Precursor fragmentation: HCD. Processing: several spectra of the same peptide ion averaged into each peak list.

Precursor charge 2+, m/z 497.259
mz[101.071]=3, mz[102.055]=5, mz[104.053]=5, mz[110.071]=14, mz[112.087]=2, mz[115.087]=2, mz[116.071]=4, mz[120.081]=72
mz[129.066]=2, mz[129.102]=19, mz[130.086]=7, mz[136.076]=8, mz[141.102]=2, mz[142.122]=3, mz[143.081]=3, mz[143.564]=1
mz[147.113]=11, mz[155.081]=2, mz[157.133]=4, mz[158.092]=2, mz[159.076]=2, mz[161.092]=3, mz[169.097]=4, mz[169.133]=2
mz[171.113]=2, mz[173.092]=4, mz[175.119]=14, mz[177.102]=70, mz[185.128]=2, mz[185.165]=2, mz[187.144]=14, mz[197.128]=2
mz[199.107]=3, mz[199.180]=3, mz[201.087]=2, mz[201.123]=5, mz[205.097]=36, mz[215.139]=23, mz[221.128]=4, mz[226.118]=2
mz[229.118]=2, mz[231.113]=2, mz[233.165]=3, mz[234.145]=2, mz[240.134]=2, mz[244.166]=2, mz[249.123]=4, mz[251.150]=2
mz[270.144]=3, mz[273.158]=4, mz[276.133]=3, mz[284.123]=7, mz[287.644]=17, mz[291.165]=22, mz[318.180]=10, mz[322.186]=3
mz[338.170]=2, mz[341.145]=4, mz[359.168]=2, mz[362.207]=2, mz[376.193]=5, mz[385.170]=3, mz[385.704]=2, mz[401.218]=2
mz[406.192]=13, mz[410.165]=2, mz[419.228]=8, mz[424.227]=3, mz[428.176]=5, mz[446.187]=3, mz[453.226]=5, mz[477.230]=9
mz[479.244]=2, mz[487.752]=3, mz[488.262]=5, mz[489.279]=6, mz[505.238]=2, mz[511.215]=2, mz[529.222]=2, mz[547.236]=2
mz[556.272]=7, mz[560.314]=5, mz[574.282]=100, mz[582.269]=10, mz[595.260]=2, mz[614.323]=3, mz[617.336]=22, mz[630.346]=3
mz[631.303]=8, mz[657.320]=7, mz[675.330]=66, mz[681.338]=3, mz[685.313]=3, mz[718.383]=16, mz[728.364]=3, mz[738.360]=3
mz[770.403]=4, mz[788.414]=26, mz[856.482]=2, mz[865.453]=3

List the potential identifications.
GAFTGAISNR
Chance of being right: 99%

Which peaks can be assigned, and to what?
immonium F = 120.081; y6 = 617.336; y7 = 718.383; y1 = 175.119; y4 = 489.279; y3 = 376.193; y5 = 560.314; a2 = 101.071; y8-H2O 2+ = 424.227; y8 = 865.453; b3 = 276.133; y1-NH3 = 158.092; b2 = 129.066; b4-H2O = 359.168; immonium R-NH3 = 112.087; b6 = 505.238

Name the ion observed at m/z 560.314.
It is y5 at m/z 560.314: the last 5 residues (AISNR), charge 1+.

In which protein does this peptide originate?
Anaerobic nitric oxide reductase transcription regulator NorR (norR, P37013), residues 262 to 271.